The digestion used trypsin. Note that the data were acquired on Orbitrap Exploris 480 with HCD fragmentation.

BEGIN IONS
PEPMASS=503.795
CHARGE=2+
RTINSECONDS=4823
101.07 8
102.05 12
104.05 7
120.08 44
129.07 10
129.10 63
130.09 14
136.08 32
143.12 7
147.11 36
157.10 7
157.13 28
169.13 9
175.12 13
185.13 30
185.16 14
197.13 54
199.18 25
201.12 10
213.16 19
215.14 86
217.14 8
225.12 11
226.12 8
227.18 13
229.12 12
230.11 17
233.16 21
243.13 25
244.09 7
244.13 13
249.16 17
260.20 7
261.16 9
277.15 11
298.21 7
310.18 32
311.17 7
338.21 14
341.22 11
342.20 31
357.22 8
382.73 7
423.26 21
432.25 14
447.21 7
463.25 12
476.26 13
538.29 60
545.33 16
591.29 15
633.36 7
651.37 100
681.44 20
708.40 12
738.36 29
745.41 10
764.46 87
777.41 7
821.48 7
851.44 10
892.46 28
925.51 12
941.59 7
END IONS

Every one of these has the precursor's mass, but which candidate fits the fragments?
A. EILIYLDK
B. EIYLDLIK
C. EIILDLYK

C = EIILDLYK.

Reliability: very high
Assignments: 651.37 (y5); 764.46 (y6); 215.14 (a2); 129.10 (y1-H2O); 538.29 (y4); 147.11 (y1); 310.18 (y2); 136.08 (immonium Y); 342.20 (int. ILD); 243.13 (b2); 199.18 (int. II-CO); 423.26 (y3); 249.16 (int. LY-CO); 130.09 (y1-NH3); 338.21 (b3-H2O); 227.18 (int. II); 229.12 (int. LD); 102.05 (a1); 225.12 (b2-H2O); 277.15 (int. LY); 201.12 (int. LD-CO); 382.73 (y6++); 633.36 (y5-H2O)